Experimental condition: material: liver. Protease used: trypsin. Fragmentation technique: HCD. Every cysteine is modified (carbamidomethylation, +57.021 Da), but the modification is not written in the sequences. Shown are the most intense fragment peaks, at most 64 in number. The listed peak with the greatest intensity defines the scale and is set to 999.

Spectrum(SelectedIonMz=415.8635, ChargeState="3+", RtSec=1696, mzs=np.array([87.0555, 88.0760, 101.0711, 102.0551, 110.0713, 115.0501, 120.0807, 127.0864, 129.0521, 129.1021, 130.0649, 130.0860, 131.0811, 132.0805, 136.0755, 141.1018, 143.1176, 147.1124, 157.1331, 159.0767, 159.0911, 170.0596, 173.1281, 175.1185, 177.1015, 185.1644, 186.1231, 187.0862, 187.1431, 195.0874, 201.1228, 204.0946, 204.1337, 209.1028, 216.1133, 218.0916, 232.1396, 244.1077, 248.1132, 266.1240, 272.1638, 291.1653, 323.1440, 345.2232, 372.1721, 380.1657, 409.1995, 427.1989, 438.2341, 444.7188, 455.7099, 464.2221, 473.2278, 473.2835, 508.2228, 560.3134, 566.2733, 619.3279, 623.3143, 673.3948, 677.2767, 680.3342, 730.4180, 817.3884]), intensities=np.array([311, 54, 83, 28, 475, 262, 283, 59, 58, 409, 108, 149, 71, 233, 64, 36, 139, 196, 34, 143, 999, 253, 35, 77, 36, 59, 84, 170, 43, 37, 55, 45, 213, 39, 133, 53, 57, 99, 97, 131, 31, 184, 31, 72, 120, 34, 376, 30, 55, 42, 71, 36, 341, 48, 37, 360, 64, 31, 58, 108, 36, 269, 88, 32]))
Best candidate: GGWGAHGGGAFSGK
How sure: high
Modifications: none
Calculated mass: 1244.5687 Da
Share of listed intensity explained: 63%
Cleavages seen: 10 of 13
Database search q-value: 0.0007
Precursor neutral mass: 1244.569 Da
Peptide ends: one end was not made by the enzyme
Residues whose order the peaks leave open: G8-A10
What each peak is: 147.11 is y1 +K | 204.13 is y2 +G | 291.17 is y3 +S | 438.23 is y4 +F | 623.31 is y7 +GGA | 680.33 is y8 +G | 817.39 is y9 +H | 409.20 is y9++ | 444.72 is y10++ +A | 473.23 is y11++ +G | 566.27 is y12++ +W | 115.05 is b2 +GG | 129.10 is y1-H2O | 130.09 is y1-NH3 | 186.12 is y2-H2O | 464.22 is y11-H2O++ | 87.06 is a2 | 195.09 is internal-HG | 209.10 is internal-AH | 216.11 is internal-GW-CO | 244.11 is internal-GW | 266.12 is internal-GAH | 323.14 is internal-GAHG | 110.07 is imm(H) | 120.08 is imm(F) | 159.09 is imm(W)